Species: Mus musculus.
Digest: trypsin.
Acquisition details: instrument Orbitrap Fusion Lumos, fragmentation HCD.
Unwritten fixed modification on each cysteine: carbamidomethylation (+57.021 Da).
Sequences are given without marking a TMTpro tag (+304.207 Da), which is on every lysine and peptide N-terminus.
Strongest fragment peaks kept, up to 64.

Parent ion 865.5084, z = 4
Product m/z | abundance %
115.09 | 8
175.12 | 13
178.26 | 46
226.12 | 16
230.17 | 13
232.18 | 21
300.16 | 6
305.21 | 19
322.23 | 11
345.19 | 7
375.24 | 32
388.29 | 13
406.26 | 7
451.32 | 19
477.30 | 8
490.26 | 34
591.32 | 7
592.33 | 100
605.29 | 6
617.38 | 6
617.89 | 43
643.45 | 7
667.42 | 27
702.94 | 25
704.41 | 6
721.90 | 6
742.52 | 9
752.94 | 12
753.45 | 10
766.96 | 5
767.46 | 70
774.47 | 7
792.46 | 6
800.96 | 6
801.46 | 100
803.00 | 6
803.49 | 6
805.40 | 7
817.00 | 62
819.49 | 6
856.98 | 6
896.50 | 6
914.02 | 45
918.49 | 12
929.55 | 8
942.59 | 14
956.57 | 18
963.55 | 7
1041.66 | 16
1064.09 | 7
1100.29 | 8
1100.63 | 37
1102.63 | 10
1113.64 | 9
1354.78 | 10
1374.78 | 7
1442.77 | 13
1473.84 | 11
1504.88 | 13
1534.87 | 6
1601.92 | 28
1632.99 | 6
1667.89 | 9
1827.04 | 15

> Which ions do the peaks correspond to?
y1 (175.12) | internal PQ (226.12) | internal VAE (300.16) | whole tag (305.21) | y3 (375.24) | b1 (406.26) | b2 (477.30) | y4 (490.26) | b3 (592.33) | y5 (605.29) | b6^2 (617.89) | internal PIK (643.45) | b7^2 (667.42) | b8^2 (702.94) | y10^2 (704.41) | internal PIKV (742.52) | y11^2 (752.94) | b9^2 (767.46) | y12-H2O^2 (792.46) | y12^2 (801.46) | y7 (805.40) | b10^2 (817.00) | y13-NH3^2 (856.98) | y14^2 (914.02) | y8 (918.49) | b12^2 (929.55) | internal PIKVAE (942.59) | y21^3 (956.57) | y15^2 (963.55) | y12 (1601.92) | b10 (1632.99) | y14 (1827.04)

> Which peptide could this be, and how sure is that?
TADPIKVAEVPQPPGKITVDDVTR
Posterior probability: 0.99